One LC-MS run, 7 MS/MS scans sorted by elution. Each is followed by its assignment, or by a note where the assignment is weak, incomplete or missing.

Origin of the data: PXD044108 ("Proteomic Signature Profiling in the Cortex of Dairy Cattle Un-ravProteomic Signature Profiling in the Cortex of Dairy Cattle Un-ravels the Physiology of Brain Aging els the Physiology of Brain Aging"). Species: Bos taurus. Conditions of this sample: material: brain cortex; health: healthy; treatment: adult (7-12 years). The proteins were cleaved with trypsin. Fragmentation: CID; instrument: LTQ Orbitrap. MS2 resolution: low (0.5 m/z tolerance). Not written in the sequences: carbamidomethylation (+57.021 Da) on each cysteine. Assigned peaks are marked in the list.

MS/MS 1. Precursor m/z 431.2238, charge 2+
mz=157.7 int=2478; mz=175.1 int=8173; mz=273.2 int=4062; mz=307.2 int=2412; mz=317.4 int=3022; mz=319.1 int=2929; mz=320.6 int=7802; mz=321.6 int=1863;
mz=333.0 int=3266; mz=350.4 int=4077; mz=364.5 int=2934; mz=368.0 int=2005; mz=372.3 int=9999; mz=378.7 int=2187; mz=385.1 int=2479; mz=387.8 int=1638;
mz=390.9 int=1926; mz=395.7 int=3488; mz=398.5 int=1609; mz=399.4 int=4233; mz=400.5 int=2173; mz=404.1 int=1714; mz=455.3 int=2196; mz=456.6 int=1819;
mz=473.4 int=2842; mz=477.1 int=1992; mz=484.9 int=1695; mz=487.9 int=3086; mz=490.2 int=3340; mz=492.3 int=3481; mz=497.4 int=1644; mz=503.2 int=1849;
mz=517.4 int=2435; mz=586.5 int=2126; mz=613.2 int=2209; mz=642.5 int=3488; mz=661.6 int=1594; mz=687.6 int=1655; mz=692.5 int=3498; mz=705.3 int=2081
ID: no confident match

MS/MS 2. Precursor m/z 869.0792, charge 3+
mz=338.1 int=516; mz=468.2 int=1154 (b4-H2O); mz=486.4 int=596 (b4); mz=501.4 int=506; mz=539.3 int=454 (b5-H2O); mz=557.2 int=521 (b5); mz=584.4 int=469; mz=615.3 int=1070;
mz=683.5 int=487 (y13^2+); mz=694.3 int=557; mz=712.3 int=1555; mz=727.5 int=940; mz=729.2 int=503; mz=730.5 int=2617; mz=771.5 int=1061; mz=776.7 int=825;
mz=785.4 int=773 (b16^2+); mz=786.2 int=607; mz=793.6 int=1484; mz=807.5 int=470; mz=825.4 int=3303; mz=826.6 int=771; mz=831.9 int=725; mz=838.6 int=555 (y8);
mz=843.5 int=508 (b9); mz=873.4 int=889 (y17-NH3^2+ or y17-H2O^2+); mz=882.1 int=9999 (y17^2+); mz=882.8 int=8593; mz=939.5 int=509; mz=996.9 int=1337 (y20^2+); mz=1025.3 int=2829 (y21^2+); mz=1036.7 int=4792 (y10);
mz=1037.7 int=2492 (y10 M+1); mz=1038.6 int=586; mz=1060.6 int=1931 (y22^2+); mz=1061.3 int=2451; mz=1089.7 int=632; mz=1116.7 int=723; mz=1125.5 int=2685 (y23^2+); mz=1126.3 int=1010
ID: [Acetyl]-ADKEAGGGDPGSRETVPTSAYSSPAR
Conf.: fairly high, 90%
Close rivals: -
Molecular formula: C107H169N33O43 | Calculated mass: 2604.2052 Da | Backbone bonds with an ion: 8 of 25

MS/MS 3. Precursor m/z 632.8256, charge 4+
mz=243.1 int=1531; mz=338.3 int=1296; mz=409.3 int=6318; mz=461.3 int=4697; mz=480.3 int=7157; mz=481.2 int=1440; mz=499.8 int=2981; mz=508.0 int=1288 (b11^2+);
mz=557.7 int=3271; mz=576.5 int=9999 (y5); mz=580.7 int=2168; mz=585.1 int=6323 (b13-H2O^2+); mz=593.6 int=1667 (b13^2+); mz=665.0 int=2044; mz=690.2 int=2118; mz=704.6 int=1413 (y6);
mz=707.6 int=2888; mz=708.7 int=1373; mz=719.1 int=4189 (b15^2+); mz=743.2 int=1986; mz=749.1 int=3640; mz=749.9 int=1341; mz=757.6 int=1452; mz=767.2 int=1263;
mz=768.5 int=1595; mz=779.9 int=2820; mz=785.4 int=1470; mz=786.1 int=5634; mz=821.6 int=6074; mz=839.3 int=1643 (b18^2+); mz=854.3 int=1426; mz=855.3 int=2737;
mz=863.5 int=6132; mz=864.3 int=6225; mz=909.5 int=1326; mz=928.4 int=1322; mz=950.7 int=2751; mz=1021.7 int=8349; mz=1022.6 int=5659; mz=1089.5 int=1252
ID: VSLEDDGLGAGDGLHLGAFQKSVSR
Conf.: fairly high, 90%
Close rivals: -
Molecular formula: C108H174N32O38 | Calculated mass: 2527.2667 Da | Backbone bonds with an ion: 6 of 24

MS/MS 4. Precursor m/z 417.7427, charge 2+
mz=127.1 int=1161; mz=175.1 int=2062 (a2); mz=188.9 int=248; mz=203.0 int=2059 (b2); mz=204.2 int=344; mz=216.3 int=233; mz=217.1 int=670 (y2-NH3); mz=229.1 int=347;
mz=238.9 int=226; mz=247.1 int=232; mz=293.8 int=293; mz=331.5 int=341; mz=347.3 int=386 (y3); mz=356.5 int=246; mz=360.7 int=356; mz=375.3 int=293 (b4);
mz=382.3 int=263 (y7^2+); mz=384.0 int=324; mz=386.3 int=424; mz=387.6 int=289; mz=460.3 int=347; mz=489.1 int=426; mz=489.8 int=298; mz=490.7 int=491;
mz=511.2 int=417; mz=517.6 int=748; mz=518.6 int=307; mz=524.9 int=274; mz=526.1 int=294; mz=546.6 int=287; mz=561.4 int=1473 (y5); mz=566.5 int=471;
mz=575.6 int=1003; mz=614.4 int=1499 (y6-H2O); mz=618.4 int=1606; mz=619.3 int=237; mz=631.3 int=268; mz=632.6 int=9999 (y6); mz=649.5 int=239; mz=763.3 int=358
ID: AMATLLSK
Conf.: fairly high, 85%
Close rivals: -
Molecular formula: C36H67N9O11S | Calculated mass: 833.4681 Da | Backbone bonds with an ion: 5 of 7

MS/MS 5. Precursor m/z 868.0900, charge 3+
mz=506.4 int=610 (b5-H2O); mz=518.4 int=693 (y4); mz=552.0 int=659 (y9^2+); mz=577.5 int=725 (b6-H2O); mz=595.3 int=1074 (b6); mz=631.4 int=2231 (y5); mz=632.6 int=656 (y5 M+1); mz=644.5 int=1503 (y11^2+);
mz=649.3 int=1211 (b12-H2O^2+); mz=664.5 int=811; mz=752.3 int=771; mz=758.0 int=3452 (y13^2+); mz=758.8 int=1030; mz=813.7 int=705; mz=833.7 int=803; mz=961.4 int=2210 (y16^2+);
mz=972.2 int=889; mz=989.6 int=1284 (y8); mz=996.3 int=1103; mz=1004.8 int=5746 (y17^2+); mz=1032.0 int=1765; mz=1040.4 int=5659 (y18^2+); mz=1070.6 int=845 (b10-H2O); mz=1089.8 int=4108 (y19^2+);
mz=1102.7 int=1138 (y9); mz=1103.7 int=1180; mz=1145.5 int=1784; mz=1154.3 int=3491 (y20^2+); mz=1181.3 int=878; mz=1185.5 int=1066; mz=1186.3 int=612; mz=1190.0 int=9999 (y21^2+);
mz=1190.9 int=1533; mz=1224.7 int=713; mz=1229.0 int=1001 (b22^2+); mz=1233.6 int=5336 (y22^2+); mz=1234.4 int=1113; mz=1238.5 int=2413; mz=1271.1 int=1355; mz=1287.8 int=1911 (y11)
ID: HSAEVASYQDNIGQLENDLRNTK
Conf.: high, 99%
Close rivals: -
Molecular formula: C108H172N34O41 | Calculated mass: 2601.2419 Da | Backbone bonds with an ion: 14 of 22

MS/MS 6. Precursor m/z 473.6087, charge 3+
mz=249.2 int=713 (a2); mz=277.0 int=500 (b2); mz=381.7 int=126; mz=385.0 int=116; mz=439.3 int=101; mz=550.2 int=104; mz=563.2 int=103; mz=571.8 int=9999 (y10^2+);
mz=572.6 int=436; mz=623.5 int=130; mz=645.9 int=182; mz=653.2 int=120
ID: YLPGPLQDIFKK
Conf.: low, 40%
Close rivals: -

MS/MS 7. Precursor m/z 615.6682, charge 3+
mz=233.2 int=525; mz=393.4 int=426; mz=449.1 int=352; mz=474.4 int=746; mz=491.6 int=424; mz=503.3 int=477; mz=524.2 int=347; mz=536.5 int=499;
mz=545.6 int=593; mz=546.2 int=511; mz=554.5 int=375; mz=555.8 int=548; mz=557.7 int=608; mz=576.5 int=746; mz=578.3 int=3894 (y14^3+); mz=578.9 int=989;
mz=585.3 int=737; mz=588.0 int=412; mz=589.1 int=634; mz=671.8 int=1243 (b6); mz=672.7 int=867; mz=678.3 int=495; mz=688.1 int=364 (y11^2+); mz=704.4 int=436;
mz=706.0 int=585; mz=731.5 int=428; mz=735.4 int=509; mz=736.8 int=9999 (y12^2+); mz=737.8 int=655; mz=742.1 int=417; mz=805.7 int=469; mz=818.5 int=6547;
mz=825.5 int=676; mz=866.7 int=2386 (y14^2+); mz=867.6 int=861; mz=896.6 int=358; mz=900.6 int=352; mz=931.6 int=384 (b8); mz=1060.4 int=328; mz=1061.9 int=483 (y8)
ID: LPYPEAIFEISYFKK
Conf.: high, 99%
Close rivals: -
Molecular formula: C92H133N17O23 | Calculated mass: 1843.9760 Da | Backbone bonds with an ion: 6 of 14